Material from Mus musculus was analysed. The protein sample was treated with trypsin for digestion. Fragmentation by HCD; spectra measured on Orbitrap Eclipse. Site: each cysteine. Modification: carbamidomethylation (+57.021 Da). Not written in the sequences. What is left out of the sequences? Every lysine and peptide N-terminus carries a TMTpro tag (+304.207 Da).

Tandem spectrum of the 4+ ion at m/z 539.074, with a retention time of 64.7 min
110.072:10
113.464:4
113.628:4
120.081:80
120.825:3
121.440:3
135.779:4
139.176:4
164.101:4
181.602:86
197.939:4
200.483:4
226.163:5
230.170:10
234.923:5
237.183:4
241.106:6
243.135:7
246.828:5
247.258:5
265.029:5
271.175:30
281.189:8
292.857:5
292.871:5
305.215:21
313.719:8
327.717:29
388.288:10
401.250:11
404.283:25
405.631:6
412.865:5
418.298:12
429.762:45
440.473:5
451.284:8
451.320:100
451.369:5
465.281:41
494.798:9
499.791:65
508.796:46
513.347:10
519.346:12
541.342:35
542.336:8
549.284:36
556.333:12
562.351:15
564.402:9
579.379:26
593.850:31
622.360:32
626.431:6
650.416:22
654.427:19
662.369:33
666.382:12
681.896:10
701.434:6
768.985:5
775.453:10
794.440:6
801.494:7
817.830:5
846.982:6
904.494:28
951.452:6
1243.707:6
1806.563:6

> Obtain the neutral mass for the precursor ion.
Take the m/z, subtract 1.00728, multiply what remains by 4, and you get 2152.267 Da.

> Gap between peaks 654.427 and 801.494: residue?
The two peaks differ by 147.067; this matches phenylalanine (F), residue mass 147.068.

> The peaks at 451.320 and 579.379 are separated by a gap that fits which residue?
The spacing comes out at 128.059. That corresponds to glutamine (Q), residue mass 128.059.

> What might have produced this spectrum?
VHLFGASLGGFLAQK [confident, 99%]

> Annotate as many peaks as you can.
110.072 = imm H, 120.081 = imm F, 226.163 = y1++, 271.175 = b2++, 305.215 = tag ion, 327.717 = b3++, 401.250 = b4++, 404.283 = b1, 429.762 = b5++, 451.320 = y1, 465.281 = b6++, 499.791 = b7-H2O++, 508.796 = b7++, 513.347 = a2, 541.342 = b2, 556.333 = b8-H2O++, 562.351 = y2-NH3, 579.379 = y2, 593.850 = b9++, 622.360 = b10++, 626.431 = a3, 650.416 = y3, 654.427 = b3, 801.494 = b4, 1243.707 = b10

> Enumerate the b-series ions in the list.
b1, b2, b3, b4, b5, b6, b7, b9 and b10.